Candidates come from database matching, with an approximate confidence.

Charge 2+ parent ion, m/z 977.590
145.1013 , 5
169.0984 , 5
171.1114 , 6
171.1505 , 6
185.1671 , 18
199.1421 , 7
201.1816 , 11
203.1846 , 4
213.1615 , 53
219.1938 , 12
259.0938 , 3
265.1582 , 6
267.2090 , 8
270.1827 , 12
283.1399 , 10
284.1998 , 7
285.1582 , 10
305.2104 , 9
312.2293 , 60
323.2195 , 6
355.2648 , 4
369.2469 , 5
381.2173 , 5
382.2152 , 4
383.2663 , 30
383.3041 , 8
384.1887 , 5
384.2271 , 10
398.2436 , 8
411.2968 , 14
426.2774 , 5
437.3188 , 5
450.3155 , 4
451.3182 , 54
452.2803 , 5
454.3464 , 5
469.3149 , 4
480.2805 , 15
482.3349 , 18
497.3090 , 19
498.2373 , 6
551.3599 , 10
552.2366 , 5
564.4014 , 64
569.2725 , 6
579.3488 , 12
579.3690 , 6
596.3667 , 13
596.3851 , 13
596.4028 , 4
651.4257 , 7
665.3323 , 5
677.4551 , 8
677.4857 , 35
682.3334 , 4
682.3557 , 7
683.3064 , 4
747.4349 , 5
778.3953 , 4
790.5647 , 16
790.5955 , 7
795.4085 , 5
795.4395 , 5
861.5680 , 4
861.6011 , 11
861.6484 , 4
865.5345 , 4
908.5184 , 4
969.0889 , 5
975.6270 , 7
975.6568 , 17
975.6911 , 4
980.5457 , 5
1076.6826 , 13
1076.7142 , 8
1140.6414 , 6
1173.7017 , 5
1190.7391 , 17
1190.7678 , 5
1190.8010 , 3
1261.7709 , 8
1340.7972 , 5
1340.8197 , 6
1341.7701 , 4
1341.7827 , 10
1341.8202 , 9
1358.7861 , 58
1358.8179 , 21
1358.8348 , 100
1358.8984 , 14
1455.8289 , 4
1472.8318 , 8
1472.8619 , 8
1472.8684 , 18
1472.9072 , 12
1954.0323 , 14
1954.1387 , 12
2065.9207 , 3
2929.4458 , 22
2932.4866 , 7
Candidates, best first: {"VLVVANPANTNALILK[iTRAQ8plex]": 0.99}
Mods: an iTRAQ 8-plex tag on K16; Molecular formula: C82[13C]7H156N23[15N]O24; Monoisotopic mass: 1953.1930 Da; Intensity explained: 59%; Precursor neutral mass: 1953.165 Da
Matched peaks: 169.0984 is int. PA, 171.1114 is int. VA, 171.1505 is int. VV-CO, 185.1671 is a2, 199.1421 is int. VV, 213.1615 is b2, 270.1827 is int. VVA, 283.1399 is int. ANP, 285.1582 is int. VAN, 305.2104 is cleaved tag, 312.2293 is b3, 383.2663 is int. LVVA, 383.3041 is a4, 384.1887 is int. PANT, 384.2271 is int. VVAN, 411.2968 is b4, 451.3182 is y1, 482.3349 is b5, 498.2373 is int. PANTN, 564.4014 is y2, 569.2725 is int. PANTNA, 579.3488 is b6-NH3, 596.3851 is b6, 677.4857 is y3, 747.4349 is b8-NH3, 790.5647 is y4, 861.6011 is y5, 969.0889 is precursor-NH3++, 975.6568 is y6, 1076.6826 is y7, 1173.7017 is y8-NH3, 1190.7391 is y8, 1261.7709 is y9, 1340.8197 is y10-H2O, 1341.8202 is y10-NH3, 1358.8348 is y10, 1455.8289 is y11-NH3, 1472.8684 is y11

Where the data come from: The sample material stems from Arachis hypogaea. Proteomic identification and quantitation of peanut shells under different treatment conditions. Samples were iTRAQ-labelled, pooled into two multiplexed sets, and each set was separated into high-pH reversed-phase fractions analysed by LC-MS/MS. Recorded for this sample: run type: fraction series; material: shell; extract: high-pH reversed-phase peptide fraction; itraq channels: mixed treatment conditions. Proteins were proteolysed with trypsin. Acquired on TripleTOF 5600.